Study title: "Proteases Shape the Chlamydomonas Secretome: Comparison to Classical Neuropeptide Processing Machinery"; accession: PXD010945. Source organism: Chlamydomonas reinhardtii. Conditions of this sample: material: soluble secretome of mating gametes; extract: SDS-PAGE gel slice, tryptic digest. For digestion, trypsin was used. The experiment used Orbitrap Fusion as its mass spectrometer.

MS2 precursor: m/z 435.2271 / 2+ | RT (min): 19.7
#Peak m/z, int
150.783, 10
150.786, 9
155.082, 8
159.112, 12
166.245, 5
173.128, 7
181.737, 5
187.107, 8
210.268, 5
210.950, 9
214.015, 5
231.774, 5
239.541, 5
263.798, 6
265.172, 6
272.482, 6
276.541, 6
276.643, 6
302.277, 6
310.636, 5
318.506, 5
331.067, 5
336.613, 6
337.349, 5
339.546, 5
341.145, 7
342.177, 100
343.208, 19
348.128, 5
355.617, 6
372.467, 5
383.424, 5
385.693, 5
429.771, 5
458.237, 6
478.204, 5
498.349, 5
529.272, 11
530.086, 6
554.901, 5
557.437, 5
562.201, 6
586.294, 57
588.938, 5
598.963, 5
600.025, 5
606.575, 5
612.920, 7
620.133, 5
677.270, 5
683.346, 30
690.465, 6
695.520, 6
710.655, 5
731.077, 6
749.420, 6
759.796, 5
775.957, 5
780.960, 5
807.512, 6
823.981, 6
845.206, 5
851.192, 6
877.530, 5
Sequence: VSPGADAPR
How sure: near certain
PTMs: none; Monoisotopic mass: 868.4403 Da; Share of listed intensity explained: 46%; Bond coverage: 6 of 8; Protein: EF-hand domain-containing protein (CHLRE_17g718900v5, A0A2K3CQ62); Measured neutral mass: 868.440 Da; Order not fixed by the main ion series: A7-R9
Peak identities: 342.18 -> y7 2+, 586.29 -> y6, 683.35 -> y7, 343.21 -> y3, 159.11 -> a2, 529.27 -> y5, 187.11 -> b2, 155.08 -> PG internal, 341.15 -> PGAD internal, 458.24 -> y4, 385.69 -> y8 2+